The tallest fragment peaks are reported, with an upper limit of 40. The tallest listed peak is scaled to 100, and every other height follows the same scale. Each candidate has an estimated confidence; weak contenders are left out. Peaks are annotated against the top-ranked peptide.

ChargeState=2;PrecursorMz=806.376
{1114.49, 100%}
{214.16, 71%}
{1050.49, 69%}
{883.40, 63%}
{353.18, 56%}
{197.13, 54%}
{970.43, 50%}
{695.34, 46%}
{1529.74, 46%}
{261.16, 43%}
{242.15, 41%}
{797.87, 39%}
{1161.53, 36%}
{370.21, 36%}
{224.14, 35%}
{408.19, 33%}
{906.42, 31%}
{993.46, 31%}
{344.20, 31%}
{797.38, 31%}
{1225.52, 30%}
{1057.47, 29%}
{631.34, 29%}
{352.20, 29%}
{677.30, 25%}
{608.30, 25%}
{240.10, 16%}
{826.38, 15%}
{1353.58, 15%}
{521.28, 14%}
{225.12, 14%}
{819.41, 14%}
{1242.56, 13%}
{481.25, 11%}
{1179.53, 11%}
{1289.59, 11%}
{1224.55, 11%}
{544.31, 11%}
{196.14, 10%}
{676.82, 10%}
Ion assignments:
| m/z | ion |
|---|---|
| 214.16 | a2 |
| 224.14 | b2-H2O |
| 225.12 | b2-NH3 |
| 242.15 | b2 |
| 261.16 | y3 |
| 344.20 | y4-CH4SO |
| 352.20 | b3-H2O |
| 353.18 | b3-NH3 |
| 370.21 | b3 |
| 408.19 | y4 |
| 521.28 | y5 |
| 544.31 | y6-CH4SO |
| 631.34 | y7-CH4SO |
| 677.30 | y14-NH3 2+ |
| 695.34 | y7 |
| 826.38 | y8 |
| 883.40 | y9 |
| 970.43 | y10 |
| 993.46 | y11-CH4SO |
| 1050.49 | y12-CH4SO |
| 1057.47 | y11 |
| 1114.49 | y12 |
| 1225.52 | y13-NH3 |
| 1242.56 | y13 |
| 1353.58 | y14-NH3 |
Sequence: QLQQGSSGMSSLM[+15.9949]GGK (almost certain, 99%)
Mods: oxidation on M13 | Intensity explained: 72% | Backbone bonds with an ion: 11 of 15 | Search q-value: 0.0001 | Source protein: Signal recognition particle 54 kDa protein (LOC113506701, A0A7E5WWW4) | Position in protein: 486-501 | Species: Trichoplusia ni | Precursor neutral mass: 1610.737 Da

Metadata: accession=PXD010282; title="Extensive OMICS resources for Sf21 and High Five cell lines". Species listed for the study: Spodoptera frugiperda and Trichoplusia ni. The sample: strain: High Five; material: cells; extract: tryptic peptides, high pH reversed-phase prefractionated; method: MaxQuant Andromeda peak list, HCD FTMS. Digestion enzyme: trypsin. Multiply charged fragments may be listed at their singly charged m/z, since the data were charge-deconvoluted.